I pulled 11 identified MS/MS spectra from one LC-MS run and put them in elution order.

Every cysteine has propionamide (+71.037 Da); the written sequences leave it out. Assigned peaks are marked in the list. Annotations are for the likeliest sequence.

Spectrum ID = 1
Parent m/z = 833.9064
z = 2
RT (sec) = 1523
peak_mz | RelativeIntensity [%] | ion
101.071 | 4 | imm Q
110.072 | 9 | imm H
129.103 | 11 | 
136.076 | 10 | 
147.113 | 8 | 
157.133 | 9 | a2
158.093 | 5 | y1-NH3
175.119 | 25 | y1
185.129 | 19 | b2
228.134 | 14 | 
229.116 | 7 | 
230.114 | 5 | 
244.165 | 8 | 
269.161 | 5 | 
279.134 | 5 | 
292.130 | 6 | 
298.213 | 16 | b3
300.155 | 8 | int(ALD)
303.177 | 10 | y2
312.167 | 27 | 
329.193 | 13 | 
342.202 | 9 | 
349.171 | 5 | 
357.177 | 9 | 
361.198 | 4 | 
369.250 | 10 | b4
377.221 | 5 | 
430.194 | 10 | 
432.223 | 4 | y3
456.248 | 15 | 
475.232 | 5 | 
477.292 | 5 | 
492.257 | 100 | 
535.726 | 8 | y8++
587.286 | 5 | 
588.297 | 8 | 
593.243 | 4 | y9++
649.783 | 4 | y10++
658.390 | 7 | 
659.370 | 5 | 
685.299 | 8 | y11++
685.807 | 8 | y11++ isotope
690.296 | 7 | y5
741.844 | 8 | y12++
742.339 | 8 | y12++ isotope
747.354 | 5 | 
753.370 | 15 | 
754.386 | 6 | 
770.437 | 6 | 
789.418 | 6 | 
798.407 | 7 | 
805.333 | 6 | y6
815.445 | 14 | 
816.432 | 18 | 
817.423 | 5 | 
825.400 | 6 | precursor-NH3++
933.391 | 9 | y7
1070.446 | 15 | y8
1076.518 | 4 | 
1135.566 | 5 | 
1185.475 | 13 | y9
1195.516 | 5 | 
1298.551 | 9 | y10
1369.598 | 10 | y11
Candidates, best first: {"ALIALDHQDEEEQR": 0.99}
Backbone bonds with an ion: 11 of 13

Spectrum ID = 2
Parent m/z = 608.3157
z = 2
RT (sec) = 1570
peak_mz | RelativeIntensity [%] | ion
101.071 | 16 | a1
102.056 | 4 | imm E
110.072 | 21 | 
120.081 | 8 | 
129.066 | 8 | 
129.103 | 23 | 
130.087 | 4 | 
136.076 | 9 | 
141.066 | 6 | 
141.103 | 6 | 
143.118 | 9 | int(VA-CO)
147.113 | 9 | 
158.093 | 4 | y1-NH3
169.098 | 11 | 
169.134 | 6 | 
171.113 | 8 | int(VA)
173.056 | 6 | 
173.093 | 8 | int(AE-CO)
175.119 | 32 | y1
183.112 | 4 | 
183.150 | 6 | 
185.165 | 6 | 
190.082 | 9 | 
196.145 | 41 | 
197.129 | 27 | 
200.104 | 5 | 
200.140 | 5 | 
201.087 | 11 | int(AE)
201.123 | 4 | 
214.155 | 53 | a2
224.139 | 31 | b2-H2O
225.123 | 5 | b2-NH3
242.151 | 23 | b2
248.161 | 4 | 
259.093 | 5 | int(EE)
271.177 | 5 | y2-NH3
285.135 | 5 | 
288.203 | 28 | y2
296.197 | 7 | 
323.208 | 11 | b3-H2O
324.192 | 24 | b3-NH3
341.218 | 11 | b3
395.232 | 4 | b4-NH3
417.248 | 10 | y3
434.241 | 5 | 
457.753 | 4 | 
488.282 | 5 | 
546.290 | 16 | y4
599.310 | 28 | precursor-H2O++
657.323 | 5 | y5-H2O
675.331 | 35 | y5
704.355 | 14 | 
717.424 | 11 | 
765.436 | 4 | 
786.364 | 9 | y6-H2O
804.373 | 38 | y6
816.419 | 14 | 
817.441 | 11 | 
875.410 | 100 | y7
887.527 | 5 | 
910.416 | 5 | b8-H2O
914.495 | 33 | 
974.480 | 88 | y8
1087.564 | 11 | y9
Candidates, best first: {"QLVAEEEELR": 0.99}
Backbone bonds with an ion: 9 of 9

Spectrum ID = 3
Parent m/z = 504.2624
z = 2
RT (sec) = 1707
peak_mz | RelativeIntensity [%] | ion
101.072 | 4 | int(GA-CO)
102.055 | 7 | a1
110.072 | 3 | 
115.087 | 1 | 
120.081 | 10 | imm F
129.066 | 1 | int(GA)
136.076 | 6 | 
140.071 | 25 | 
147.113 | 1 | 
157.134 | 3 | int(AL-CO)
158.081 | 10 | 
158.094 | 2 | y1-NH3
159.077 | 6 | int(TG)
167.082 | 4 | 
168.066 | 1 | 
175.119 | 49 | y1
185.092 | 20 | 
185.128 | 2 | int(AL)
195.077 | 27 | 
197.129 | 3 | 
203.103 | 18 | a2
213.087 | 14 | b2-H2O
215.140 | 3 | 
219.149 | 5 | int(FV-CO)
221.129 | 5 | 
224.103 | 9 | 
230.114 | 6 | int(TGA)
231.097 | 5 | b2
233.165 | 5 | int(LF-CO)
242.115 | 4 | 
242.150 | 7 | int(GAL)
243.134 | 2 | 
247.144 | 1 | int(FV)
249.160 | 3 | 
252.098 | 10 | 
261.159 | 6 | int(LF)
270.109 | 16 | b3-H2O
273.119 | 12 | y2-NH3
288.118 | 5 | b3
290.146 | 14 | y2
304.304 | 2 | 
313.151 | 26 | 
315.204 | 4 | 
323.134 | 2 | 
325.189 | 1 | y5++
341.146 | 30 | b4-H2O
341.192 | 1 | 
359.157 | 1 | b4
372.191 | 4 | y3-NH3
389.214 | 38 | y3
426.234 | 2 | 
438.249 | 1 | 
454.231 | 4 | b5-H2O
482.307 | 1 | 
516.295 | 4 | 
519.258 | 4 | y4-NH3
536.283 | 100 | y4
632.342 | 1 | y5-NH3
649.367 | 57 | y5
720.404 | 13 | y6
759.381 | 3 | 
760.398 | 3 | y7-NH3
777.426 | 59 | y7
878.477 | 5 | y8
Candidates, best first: {"ETGALFVDR": 0.99}
Backbone bonds with an ion: 8 of 8

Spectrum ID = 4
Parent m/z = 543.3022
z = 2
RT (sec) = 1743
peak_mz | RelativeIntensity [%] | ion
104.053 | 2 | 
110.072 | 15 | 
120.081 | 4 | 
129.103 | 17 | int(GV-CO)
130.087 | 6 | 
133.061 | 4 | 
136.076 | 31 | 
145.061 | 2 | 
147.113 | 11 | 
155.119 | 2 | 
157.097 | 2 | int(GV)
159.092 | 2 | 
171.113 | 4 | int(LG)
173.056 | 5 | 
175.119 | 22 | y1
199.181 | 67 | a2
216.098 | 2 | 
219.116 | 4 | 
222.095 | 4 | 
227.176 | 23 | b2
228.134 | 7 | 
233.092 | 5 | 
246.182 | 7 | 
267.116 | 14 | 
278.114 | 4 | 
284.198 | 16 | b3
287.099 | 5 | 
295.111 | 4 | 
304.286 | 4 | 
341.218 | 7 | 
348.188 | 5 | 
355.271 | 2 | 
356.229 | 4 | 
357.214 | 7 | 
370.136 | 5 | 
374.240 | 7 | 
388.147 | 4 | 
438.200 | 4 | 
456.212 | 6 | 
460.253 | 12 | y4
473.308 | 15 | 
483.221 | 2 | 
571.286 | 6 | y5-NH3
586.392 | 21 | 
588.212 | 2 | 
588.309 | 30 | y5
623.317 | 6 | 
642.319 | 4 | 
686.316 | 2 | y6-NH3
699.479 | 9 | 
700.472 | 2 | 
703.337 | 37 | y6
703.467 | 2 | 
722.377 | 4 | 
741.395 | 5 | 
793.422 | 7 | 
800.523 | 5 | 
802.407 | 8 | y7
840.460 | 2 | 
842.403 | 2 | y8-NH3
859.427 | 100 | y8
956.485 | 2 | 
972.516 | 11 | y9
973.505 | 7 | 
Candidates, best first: {"LLGVDQGIDR": 0.99}
Backbone bonds with an ion: 7 of 9
Probably co-isolated: MYAVFQSGGK (2+), giving y1 147.113, b2 295.111, y4 348.188, y6 623.317, y8 793.422, y9 956.485

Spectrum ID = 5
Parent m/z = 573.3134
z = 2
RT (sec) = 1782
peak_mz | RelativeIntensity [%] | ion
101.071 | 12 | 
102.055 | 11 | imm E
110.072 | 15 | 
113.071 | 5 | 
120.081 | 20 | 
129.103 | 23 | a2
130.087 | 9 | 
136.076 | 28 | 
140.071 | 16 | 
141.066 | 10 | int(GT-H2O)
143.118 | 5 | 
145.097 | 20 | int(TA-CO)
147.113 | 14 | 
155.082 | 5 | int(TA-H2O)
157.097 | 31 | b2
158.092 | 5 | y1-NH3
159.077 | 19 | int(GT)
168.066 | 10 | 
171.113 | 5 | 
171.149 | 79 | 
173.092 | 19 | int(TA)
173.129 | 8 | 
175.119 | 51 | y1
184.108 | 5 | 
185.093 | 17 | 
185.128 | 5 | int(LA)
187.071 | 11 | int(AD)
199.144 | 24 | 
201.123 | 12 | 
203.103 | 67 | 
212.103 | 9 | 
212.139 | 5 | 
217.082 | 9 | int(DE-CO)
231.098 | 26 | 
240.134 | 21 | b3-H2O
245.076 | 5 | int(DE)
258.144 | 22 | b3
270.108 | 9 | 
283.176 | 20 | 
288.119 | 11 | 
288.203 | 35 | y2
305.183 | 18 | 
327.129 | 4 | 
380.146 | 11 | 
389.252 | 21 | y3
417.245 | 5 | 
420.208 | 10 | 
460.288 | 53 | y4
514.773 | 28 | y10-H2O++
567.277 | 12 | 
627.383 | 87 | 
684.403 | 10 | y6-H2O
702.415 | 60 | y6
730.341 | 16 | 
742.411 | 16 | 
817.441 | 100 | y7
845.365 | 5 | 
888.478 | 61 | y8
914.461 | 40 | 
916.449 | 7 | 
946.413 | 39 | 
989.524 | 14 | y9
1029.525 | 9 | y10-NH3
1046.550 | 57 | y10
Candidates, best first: {"VGTADELATLR": 0.99}
Backbone bonds with an ion: 9 of 10
Probably co-isolated: TEGDDPLELR (2+), giving b2 231.098, b3 288.119, y3 417.245, y5 627.383, y6 742.411, y8 914.461

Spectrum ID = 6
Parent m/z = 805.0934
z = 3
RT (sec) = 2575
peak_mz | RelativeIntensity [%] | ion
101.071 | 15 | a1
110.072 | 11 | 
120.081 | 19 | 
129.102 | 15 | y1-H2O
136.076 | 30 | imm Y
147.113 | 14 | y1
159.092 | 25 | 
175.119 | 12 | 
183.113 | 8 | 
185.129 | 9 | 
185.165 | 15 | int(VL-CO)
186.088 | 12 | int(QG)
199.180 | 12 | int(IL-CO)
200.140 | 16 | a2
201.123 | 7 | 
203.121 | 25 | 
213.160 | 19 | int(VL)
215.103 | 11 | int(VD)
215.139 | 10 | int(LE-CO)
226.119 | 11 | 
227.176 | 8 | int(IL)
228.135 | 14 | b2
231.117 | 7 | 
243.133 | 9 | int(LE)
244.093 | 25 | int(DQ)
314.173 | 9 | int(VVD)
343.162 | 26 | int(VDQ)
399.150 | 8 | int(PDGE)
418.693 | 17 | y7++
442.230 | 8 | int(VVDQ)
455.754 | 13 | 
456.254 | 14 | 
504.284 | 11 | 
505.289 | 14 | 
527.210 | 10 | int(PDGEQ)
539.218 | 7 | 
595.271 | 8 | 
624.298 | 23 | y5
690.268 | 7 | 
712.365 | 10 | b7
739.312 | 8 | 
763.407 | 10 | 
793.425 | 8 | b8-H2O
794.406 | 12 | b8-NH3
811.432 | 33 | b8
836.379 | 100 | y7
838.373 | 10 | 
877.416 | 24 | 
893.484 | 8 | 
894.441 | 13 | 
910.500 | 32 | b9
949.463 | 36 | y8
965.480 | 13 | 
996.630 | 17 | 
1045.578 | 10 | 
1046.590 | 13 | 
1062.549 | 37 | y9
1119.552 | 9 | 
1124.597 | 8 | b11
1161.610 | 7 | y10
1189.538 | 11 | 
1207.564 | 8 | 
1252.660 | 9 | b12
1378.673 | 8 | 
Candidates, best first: {"QVLEQGGVVVDQVILPDGEQYK": 0.99}
Backbone bonds with an ion: 11 of 21

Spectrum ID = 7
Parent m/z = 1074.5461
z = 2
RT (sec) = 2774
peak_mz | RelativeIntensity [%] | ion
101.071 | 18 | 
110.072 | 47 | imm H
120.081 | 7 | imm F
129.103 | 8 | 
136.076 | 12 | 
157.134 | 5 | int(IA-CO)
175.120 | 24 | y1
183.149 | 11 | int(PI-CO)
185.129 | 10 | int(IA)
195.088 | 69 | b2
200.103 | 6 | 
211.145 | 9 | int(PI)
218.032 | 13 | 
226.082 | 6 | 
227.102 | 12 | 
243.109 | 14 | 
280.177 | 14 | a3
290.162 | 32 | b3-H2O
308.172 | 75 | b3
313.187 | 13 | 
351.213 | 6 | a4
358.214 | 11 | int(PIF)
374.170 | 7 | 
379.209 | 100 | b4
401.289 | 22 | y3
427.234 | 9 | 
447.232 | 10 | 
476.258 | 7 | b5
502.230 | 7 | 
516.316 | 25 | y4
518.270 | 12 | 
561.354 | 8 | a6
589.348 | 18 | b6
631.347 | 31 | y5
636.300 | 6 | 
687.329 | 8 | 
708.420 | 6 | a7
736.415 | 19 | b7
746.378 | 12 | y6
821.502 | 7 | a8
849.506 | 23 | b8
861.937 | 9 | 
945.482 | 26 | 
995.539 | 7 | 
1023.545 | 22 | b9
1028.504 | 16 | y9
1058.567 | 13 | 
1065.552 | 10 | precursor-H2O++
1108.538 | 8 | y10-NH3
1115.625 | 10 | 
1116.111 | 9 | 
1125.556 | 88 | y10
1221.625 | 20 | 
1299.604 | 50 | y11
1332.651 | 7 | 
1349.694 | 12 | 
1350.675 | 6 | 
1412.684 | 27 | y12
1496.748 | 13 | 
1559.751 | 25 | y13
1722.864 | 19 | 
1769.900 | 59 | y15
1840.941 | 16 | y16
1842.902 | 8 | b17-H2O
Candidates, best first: {"HGIAPIFICPPNADDDLLR": 0.99}
Backbone bonds with an ion: 14 of 18

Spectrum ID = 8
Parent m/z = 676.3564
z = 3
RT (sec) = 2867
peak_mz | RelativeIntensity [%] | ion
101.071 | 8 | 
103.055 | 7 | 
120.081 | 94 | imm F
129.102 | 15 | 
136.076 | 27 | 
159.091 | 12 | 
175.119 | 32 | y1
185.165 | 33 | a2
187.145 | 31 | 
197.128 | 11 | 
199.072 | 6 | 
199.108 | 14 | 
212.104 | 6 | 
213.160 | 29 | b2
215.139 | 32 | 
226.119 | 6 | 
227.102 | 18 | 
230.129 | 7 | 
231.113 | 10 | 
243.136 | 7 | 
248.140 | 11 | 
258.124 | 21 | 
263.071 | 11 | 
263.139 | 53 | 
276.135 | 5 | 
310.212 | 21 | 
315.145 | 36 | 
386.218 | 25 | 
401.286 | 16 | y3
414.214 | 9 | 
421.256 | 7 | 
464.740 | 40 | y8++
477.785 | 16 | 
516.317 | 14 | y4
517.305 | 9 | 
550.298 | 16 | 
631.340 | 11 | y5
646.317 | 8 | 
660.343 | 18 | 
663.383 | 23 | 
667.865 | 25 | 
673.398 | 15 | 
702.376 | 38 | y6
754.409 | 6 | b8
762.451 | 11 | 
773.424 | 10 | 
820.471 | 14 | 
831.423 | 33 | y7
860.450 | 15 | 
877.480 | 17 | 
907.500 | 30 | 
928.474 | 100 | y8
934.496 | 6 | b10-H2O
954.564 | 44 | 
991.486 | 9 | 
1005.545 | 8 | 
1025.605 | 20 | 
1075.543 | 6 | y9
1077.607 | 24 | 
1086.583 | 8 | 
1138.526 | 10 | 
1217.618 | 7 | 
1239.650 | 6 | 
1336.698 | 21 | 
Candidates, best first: {"LVLEGANGPTFPEADDILR": 0.99}
Backbone bonds with an ion: 10 of 18

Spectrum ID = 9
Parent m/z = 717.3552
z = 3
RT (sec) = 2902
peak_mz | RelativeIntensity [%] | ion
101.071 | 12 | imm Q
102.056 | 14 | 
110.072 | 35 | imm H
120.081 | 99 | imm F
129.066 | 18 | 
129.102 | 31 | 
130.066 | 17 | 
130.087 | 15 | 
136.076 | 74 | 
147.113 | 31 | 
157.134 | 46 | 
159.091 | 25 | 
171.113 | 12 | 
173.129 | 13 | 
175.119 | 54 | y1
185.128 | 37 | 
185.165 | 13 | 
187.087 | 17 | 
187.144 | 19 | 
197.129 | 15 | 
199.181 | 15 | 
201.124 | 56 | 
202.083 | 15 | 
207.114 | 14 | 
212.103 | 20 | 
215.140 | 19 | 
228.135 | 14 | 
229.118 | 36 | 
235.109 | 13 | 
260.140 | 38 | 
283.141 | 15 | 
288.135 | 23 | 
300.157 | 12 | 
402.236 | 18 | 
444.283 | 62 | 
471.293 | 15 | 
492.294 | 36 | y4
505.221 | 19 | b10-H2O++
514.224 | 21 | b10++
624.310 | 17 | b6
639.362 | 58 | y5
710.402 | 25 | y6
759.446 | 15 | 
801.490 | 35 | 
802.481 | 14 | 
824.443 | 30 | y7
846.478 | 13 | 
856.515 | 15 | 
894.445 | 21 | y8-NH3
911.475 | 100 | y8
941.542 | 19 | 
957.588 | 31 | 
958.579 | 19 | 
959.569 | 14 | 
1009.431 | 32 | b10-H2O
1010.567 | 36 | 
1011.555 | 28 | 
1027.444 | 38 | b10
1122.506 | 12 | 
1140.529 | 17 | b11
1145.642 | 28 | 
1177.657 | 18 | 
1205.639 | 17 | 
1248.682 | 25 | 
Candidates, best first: {"STLGHQSDNSLVSNAFGFLR": 0.90}
Backbone bonds with an ion: 9 of 19

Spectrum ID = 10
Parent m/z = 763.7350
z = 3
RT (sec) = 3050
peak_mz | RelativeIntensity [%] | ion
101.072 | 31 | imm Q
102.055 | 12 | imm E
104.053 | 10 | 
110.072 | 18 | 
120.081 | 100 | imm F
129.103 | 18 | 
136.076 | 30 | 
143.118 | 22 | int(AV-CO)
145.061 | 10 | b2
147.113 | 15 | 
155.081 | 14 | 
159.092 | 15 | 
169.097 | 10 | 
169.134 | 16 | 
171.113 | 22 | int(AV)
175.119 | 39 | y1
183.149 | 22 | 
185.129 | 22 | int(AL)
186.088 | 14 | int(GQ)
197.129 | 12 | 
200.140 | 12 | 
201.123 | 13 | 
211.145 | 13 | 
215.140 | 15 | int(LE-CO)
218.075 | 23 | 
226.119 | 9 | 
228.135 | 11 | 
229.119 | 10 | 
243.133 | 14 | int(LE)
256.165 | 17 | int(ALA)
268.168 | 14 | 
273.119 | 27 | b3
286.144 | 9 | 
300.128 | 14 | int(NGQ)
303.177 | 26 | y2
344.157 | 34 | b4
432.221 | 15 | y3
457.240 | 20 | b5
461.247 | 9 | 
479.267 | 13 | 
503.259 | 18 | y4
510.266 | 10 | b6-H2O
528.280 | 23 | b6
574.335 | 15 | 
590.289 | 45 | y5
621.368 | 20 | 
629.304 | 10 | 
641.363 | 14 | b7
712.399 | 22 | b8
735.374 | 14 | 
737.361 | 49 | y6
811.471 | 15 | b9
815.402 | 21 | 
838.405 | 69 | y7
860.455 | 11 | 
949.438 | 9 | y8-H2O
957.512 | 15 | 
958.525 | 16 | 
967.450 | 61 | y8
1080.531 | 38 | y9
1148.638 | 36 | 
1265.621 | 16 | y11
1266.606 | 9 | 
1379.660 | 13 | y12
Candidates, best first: {"SGQALALAVVNGQLETFSAEQR": 0.99}
Backbone bonds with an ion: 19 of 21

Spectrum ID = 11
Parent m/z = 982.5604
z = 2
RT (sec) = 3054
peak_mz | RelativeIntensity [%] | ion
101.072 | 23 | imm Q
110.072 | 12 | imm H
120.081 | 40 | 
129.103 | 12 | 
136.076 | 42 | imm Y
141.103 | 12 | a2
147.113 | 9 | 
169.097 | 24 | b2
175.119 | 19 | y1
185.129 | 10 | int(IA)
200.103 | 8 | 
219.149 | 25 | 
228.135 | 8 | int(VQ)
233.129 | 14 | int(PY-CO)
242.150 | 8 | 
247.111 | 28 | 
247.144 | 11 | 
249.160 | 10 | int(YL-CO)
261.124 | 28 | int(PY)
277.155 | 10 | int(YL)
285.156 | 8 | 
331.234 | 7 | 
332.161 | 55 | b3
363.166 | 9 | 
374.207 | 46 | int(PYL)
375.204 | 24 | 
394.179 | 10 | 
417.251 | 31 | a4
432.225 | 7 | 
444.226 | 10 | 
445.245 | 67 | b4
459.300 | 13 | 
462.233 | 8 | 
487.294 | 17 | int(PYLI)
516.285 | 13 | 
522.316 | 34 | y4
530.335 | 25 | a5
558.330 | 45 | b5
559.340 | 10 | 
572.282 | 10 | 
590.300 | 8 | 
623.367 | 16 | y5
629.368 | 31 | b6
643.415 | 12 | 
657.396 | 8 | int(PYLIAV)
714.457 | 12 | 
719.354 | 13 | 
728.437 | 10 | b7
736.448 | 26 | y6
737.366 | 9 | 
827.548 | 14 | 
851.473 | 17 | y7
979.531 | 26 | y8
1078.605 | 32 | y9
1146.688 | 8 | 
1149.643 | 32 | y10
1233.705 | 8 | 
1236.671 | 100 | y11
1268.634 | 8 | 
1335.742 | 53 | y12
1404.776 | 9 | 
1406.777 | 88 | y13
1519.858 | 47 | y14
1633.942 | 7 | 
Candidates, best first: {"APYLIAVSAVQDITPHLR": 0.90}
Backbone bonds with an ion: 14 of 17

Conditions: enzyme=trypsin. Instrument: Q Exactive.